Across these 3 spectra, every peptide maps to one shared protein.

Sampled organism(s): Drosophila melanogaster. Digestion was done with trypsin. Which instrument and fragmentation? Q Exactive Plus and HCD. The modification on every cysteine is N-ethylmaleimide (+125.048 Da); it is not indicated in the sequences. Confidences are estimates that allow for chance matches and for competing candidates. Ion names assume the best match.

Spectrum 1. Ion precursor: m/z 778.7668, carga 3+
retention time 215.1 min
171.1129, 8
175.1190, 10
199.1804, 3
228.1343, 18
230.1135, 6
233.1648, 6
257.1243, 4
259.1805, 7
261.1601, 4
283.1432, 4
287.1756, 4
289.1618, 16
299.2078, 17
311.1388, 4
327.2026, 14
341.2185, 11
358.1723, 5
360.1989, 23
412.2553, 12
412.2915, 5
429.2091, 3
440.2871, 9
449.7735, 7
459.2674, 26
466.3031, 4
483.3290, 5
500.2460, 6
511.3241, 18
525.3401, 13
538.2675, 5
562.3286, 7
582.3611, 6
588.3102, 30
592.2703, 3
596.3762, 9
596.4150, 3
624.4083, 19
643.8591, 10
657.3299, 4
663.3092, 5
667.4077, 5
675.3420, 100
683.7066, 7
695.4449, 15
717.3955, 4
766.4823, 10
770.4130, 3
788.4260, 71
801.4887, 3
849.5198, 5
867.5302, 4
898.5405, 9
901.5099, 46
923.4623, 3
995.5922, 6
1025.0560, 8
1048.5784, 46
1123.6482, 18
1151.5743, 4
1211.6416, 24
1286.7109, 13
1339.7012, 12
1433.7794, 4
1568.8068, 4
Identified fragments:
175.1190 y(1)
289.1618 y(2)
360.1989 y(3)
459.2674 y(4)
588.3102 y(5)
675.3420 y(6)
788.4260 y(7)
901.5099 y(8)
1048.5784 y(9)
1211.6416 y(10)
1339.7012 y(11)
1568.8068 y(13)
171.1129 b(2)
228.1343 b(3)
327.2026 b(4)
440.2871 b(5)
511.3241 b(6)
624.4083 b(7)
695.4449 b(8)
766.4823 b(9)
867.5302 b(10)
995.5922 b(11)
1123.6482 b(12)
1286.7109 b(13)
1433.7794 b(14)
657.3299 y(6)-H2O
770.4130 y(7)-H2O
849.5198 b(10)-H2O
299.2078 a(4)
412.2915 a(5)
483.3290 a(6)
596.4150 a(7)
230.1135 int. TQ
233.1648 int. FL-CO
257.1243 int. QQ
261.1601 int. FL
283.1432 int. YF-CO
311.1388 int. YF
341.2185 int. AGVL
358.1723 int. TQQ
429.2091 int. ATQQ
Sequence: VAGVLALAATQQYFLLSEVANR, probability 99%

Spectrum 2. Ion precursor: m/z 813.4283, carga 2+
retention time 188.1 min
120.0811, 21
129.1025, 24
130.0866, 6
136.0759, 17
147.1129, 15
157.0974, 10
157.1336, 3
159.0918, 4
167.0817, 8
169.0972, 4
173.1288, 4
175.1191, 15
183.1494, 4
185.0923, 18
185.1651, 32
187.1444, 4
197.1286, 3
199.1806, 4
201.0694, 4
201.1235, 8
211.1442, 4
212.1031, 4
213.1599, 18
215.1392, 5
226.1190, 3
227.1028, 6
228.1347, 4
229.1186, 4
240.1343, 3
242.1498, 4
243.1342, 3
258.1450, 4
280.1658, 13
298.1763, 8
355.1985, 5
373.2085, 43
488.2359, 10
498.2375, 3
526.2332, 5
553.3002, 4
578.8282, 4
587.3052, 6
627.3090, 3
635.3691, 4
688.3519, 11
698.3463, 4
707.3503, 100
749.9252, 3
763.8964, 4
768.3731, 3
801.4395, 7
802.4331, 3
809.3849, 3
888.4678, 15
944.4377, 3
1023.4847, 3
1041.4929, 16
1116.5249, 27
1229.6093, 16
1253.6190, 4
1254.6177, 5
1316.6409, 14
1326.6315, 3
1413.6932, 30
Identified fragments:
147.1129 y(1)
373.2085 y(3)
488.2359 y(4)
587.3052 y(5)
688.3519 y(6)
801.4395 y(7)
888.4678 y(8)
1116.5249 y(9)
1229.6093 y(10)
1316.6409 y(11)
1413.6932 y(12)
707.3503 y(12)^2
763.8964 y(13)^2
213.1599 b(2)
129.1025 y(1)-H2O
130.0866 y(1)-NH3
258.1450 y(2)-H2O
355.1985 y(3)-H2O
698.3463 y(12)-H2O^2
185.1651 a(2)
157.0974 int. PS-CO
167.0817 int. PS-H2O
173.1288 int. SL-CO
183.1494 int. LP-CO
185.0923 int. PS
187.1444 int. LT-CO
197.1286 int. LT-H2O
201.1235 int. SL
211.1442 int. LP
215.1392 int. LT
227.1028 int. PE
280.1658 int. LPS-H2O
298.1763 int. LPS
526.2332 int. PSLC
Sequence: VLPSLCSLTVDPEK, probability 99%

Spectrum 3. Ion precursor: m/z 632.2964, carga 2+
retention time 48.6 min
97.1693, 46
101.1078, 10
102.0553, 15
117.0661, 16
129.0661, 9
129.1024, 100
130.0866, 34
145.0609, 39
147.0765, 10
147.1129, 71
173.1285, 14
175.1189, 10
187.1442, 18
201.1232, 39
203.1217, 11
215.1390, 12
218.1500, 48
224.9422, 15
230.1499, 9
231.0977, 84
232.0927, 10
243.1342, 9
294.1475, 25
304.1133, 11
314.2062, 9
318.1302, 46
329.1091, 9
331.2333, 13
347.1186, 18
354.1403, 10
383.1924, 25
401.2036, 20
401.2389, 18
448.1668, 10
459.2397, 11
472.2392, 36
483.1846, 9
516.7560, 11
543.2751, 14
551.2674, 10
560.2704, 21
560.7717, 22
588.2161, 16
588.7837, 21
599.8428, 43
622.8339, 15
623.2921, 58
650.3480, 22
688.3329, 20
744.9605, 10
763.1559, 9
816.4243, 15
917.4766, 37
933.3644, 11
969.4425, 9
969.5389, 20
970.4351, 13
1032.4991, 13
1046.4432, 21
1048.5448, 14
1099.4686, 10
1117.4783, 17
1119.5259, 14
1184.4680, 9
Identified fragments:
147.1129 y(1)
218.1500 y(2)
331.2333 y(3)
688.3329 y(5)
816.4243 y(6)
917.4766 y(7)
459.2397 y(7)^2
1032.4991 y(8)
516.7560 y(8)^2
1119.5259 y(9)
560.2704 y(9)^2
588.7837 y(10)^2
145.0609 b(2)
232.0927 b(3)
347.1186 b(4)
448.1668 b(5)
933.3644 b(8)
1046.4432 b(9)
1117.4783 b(10)
129.1024 y(1)-H2O
130.0866 y(1)-NH3
201.1232 y(2)-NH3
314.2062 y(3)-NH3
551.2674 y(9)-H2O^2
329.1091 b(4)-H2O
1099.4686 b(10)-H2O
117.0661 a(2)
623.2921 prec-H2O^2
215.1390 int. EL-CO
230.1499 int. TK
243.1342 int. EL
304.1133 int. SDT
101.1078 immonium K
102.0553 immonium E
560.7717 y(9)^2 13C
Sequence: SGSDTKCELAK, probability 99%

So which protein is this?
N-terminal kinase-like protein (yata, Q9VAH7).

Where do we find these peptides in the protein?
SGSDTKCELAK (53-63), VAGVLALAATQQYFLLSEVANR (485-506), VLPSLCSLTVDPEK (507-520).

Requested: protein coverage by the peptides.
47 of 873 residues; coverage 5%.